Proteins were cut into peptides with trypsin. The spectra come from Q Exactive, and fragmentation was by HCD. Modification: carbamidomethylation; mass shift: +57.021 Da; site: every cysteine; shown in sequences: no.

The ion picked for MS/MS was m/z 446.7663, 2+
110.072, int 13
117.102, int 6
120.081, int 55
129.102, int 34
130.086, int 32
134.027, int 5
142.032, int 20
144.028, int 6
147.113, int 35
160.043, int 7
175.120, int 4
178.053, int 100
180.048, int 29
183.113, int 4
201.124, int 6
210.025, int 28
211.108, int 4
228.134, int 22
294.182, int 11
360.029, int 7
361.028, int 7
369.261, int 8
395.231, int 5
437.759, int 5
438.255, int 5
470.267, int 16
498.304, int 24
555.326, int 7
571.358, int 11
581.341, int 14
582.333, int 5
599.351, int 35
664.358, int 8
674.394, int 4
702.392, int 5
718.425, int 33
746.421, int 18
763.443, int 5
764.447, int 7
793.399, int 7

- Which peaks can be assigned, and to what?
  120.081 F immonium | 129.102 y1-H2O | 130.086 y1-NH3 | 147.113 y1 | 294.182 y2 | 369.261 b3 | 395.231 y3 | 437.759 precursor-H2O++ | 438.255 precursor-NH3++ | 498.304 b4 | 571.358 a5 | 581.341 b5-H2O | 599.351 b5 | 718.425 a6 | 746.421 b6

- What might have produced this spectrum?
  RLVETFK (confidence 98%)